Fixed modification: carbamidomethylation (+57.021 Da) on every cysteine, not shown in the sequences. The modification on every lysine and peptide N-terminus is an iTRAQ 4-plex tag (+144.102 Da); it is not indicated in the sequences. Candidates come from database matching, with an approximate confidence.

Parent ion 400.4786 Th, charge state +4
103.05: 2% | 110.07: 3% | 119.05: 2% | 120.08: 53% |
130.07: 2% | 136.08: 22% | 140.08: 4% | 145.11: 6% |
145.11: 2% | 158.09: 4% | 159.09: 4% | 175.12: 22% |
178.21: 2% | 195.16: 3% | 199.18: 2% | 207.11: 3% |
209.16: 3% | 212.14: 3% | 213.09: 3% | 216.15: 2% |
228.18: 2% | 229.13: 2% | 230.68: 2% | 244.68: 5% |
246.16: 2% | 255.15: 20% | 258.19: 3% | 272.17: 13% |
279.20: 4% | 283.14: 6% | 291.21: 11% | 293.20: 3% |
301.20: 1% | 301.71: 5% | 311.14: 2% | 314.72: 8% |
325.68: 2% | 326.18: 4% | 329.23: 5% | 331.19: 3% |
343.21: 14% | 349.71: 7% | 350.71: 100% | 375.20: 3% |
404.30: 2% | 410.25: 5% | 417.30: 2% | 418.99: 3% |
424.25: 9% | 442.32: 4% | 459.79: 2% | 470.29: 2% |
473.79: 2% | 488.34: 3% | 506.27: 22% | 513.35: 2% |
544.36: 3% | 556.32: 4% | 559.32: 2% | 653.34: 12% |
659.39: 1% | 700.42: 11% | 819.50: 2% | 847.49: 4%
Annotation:
350.71,b4²⁺
120.08,imm. F
506.27,y4
136.08,imm. Y
175.12,y1
255.15,y2-NH3
343.21,y3
272.17,y2
653.34,y5
700.42,b4
424.25,b5²⁺
145.11,intact tag
283.14,internal-FY-CO
244.68,b2²⁺
158.09,y1-NH3
847.49,b5
326.18,y3-NH3
209.16,b1²⁺
213.09,internal-PD
293.20,b3²⁺
488.34,b2
311.14,internal-FY
819.50,a5
417.30,b1
473.79,b6²⁺
Proposed peptide: KAPDFVFYAPR (confidence 0.99)
Theoretical neutral mass: 1597.8860 Da; Precursor mass error: -0.5 ppm; Share of listed intensity explained: 74%; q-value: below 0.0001

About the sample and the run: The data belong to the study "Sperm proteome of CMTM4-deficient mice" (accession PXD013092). organism=Mus musculus. Sample conditions: material: sperm; itraq mix: Cmtm4 knockout and wild type. Peptides were generated by digestion with trypsin. The peptides were measured on Q Exactive.